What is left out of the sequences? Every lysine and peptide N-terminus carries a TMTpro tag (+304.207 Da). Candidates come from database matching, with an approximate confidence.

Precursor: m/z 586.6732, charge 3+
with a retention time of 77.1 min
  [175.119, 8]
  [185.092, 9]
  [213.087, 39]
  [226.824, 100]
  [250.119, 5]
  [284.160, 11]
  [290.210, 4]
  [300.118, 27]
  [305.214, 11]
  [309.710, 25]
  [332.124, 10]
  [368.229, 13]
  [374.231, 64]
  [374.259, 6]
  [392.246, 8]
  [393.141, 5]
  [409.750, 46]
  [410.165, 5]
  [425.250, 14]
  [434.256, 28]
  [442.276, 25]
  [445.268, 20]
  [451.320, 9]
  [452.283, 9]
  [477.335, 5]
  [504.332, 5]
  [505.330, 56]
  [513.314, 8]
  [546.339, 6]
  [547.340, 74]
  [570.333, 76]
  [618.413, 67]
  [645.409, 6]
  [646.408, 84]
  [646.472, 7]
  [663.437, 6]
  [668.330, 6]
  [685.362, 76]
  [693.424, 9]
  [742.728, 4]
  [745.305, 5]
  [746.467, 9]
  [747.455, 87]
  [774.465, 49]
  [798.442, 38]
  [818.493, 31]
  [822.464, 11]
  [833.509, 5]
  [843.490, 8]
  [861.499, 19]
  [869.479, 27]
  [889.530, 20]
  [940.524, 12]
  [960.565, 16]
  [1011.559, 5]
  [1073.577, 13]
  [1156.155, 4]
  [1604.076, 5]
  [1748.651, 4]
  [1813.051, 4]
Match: SLIEAAAIDGAGPIR
Certainty: firm
Modifications: only the fixed ones
Molecular formula: C71[13C]7H133N19[15N]2O24
Calculated mass: 1757.0008 Da
Assignments: {"y1": 175.119, "whole tag": 305.214, "y3-NH3": 368.229, "b1": 392.246, "y4-NH3": 425.250, "y4": 442.276, "a2": 477.335, "b2": 505.330, "y5": 513.314, "y6": 570.333, "b3": 618.413, "y7-NH3": 668.330, "y7": 685.362, "b4": 747.455, "y8": 798.442, "b5": 818.493, "y9": 869.479, "b6": 889.530, "y10": 940.524, "b7": 960.565, "y11": 1011.559}

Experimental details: The digestion used trypsin. Instrument = Orbitrap Fusion Lumos.